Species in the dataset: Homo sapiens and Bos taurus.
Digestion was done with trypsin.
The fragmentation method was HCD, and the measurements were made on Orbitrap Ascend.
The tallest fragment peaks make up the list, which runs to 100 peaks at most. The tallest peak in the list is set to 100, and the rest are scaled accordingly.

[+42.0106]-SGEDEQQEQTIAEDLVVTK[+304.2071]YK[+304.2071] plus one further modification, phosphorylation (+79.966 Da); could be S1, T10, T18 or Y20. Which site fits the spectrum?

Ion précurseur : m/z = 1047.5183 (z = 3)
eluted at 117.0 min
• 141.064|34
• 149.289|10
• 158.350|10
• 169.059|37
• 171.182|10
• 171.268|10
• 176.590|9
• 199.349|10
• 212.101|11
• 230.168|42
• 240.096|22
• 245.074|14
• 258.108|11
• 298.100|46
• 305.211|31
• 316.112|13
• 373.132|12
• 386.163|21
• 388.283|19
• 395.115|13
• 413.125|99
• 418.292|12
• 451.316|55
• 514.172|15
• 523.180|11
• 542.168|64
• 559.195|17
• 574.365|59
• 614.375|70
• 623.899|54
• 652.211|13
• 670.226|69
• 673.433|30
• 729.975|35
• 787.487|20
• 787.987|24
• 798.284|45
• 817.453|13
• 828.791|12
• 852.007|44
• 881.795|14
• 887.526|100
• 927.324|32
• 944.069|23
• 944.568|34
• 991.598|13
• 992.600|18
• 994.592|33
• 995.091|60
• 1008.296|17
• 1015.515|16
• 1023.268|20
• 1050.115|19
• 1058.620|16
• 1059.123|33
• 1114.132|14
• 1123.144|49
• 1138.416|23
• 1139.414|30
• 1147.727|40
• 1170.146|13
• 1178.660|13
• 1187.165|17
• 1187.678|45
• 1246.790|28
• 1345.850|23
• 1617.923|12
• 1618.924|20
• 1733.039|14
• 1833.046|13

Site assignment: S1 ([+42.0106]-S[+79.9663]GEDEQQEQTIAEDLVVTK[+304.2071]YK[+304.2071]). Checked against y12++ at 994.592, y14++ at 1123.144 and y15++ at 1187.165: S1 fits, no fit for T10. The evidence from y4++ at 574.365, y5++ at 623.899 and y10++ at 887.526 fits S1 and not T18. Fits S1, not Y20: y4++ at 574.365, y2+ at 614.375 and y10++ at 887.526.

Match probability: 99%
Ion assignments:
y1+	451.316
y2+	614.375
y4+	1147.727
y4++	574.365
y5+	1246.790
y5++	623.899
y6+	1345.850
y6++	673.433
y7++	729.975
y8++	787.487
y9++	852.007
y10++	887.526
y11++	944.069
y12++	994.592
y13++	1058.620
y14++	1123.144
y15++	1187.165
y13-NH3++	1050.115
y14-H2O++	1114.132
y15-NH3++	1178.660
b2-H3PO4+	169.059
b3-H3PO4+	298.100
b4-H3PO4+	413.125
b5-H3PO4+	542.168
b6-H3PO4+	670.226
b7-H3PO4+	798.284
b8-H3PO4+	927.324
int EQ-H2O	240.096
int ED	245.074
int EQ	258.108
int AED	316.112
int DEQ	373.132
int EQQ	386.163
tag ion	305.211
y8++ 13C	787.987
y11++ 13C	944.568
y12++ 13C	995.091
y13++ 13C	1059.123